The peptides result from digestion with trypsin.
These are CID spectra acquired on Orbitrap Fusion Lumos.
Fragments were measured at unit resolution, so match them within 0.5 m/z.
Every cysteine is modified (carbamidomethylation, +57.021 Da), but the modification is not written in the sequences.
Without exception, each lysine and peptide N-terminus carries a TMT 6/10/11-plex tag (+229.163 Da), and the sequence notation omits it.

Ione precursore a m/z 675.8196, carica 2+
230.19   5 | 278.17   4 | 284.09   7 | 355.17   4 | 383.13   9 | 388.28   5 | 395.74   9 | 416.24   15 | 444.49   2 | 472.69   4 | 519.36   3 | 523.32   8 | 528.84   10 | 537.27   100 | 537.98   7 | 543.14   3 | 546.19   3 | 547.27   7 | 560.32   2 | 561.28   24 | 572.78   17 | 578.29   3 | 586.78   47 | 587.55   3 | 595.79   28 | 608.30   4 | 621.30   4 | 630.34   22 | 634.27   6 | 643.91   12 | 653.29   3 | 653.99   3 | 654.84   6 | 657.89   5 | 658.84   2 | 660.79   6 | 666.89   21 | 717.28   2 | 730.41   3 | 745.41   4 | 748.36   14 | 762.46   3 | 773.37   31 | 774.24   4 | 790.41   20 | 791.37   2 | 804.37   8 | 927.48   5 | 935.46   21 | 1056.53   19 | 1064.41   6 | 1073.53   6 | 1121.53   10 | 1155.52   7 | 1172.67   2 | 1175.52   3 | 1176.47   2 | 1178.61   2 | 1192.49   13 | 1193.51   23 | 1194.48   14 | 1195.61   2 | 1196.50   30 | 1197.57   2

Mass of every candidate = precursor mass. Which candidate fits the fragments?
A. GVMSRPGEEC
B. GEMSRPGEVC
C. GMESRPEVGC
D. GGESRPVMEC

Final answer: B, GEMSRPGEVC. Tally of matched b and y ions: 3 for A, 17 for B, 11 for C and 7 for D.

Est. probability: 0.99
Explained peaks:
278.17,y2
561.28,y5
717.28,y6
804.37,y7
935.46,y8
1064.41,y9
416.24,b2
547.27,b3
634.27,b4
790.41,b5
395.74,b5^2
1073.53,b8
537.27,b8^2
1172.67,b9
586.78,b9^2
543.14,y5-H2O
773.37,b5-NH3
927.48,b7-NH3
1056.53,b8-NH3
1155.52,b9-NH3
388.28,a2
519.36,a3
762.46,a5
666.89,parent-H2O^2
774.24,b5-NH3 iso1
791.37,b5 iso1